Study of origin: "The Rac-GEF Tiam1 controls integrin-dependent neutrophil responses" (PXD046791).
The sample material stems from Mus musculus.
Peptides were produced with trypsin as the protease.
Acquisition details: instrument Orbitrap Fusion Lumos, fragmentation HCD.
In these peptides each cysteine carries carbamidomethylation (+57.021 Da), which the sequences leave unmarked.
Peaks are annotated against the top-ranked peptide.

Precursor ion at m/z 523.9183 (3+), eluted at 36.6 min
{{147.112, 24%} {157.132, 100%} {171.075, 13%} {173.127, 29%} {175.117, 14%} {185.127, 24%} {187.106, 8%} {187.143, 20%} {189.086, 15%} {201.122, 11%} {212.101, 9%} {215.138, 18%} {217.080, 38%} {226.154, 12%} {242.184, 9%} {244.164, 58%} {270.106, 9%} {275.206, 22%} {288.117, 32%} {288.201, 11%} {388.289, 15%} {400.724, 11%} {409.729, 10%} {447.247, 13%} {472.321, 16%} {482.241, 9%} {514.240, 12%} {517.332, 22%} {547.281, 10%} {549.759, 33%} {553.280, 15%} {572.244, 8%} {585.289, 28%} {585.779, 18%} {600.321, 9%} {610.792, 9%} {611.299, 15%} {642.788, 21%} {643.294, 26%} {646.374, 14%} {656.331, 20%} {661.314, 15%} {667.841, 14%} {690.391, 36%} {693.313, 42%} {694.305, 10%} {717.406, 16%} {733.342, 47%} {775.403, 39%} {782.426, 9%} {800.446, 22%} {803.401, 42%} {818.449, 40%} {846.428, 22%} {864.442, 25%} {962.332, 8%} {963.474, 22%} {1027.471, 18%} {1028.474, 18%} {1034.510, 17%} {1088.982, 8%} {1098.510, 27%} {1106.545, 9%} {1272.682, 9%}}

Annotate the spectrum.
y1 +K (147.11); y2 +K (275.21); y3 +L (388.29); y4 +E (517.33); y5 +E (646.37); y6 +A (717.41); y7 +M(ox) (864.44); y8 +M(diox) (1027.47); y8^2 (514.24); y9 +A (1098.51); y9^2 (549.76); y11^2 +DA (642.79); y12^2 +T (693.31); b2 +AI (185.13); y7-64 (800.45); y7-18 (846.43); y8-64 (963.47); y8-64^2 (482.24); y9-64 (1034.51); y11-64^2 (610.79); y12-64^2 (661.31); a2 (157.13); internal-TDA-18 (270.11); internal-TDA (288.12); y11^2 isotope (643.29); y8 isotope (1028.47)

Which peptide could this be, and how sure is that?
AITDAAM(diox)M(ox)AEELKK
Confidence in the match: high
Lower-ranked matches: nothing close

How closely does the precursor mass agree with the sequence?
Computed m/z 523.9215, giving -6.1 ppm error.

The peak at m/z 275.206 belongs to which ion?
That's y2 at m/z 275.206, in other words the last 2 residues (KK), charge 1+.

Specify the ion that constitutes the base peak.
The peak at m/z 157.132 belongs to a2, i.e. the first 2 residues (AI), charge 1+, minus CO.

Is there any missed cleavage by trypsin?
missed=1; after K13.